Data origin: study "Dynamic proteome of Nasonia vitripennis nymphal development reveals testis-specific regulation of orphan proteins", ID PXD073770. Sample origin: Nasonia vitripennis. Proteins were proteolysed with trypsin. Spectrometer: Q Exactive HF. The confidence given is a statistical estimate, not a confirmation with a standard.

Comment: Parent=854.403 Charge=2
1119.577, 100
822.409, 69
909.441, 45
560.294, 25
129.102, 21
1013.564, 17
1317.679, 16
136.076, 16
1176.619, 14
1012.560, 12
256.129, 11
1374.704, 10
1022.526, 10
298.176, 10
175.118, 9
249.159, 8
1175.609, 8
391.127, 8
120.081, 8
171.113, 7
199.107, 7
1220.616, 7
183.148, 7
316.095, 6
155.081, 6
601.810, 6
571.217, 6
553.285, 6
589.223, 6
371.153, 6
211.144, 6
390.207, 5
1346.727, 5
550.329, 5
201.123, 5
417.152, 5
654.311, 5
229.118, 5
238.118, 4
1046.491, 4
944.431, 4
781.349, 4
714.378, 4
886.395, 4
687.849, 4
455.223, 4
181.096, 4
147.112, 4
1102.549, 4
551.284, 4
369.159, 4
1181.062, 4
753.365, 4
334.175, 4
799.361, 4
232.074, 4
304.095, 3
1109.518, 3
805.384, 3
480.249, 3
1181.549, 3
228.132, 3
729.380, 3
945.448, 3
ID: DSMGPTPLSPATYTNR
Confidence in the match: confident
Modified residues: none
Monoisotopic mass: 1706.7934 Da
Share of listed intensity explained: 72%
Bonds covered: 11 of 15
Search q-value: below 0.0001
Protein: Uncharacterized protein (A0A7M7Q3P4)
Taxon: Nasonia vitripennis
Annotation: 136.08 [Imm-Y], 155.08 [int GP], 171.11 [int PT-CO], 175.12 [y(1)], 181.10 [int PT-H2O], 183.15 [int PL-CO], 199.11 [int PT], 201.12 [int LS], 211.14 [int PL], 238.12 [int GPT-H2O], 256.13 [int GPT], 298.18 [int PLS], 316.10 [b(3)-H2O], 390.21 [y(3)], 391.13 [b(4)], 455.22 [y(8) 2+], 551.28 [y(10)-H2O 2+], 560.29 [y(10) 2+], 571.22 [b(6)-H2O], 589.22 [b(6)], 601.81 [y(11)-H2O 2+], 654.31 [y(5)], 687.85 [y(13) 2+], 753.37 [y(14) 2+], 781.35 [b(8)-H2O], 799.36 [b(8)], 805.38 [y(7)-NH3], 822.41 [y(7)], 886.40 [b(9)], 909.44 [y(8)], 1022.53 [y(9)], 1102.55 [y(10)-NH3], 1119.58 [y(10)], 1220.62 [y(11)], 1317.68 [y(12)], 1374.70 [y(13)]
Another precursor seems to contribute: AC[Carbamidomethyl]QGIYPLHDVYIR [z=2] - 232.07 [b(2)], 417.15 [b(4)], 550.33 [y(4)], 1012.56 [y(8)], 1175.61 [y(9)]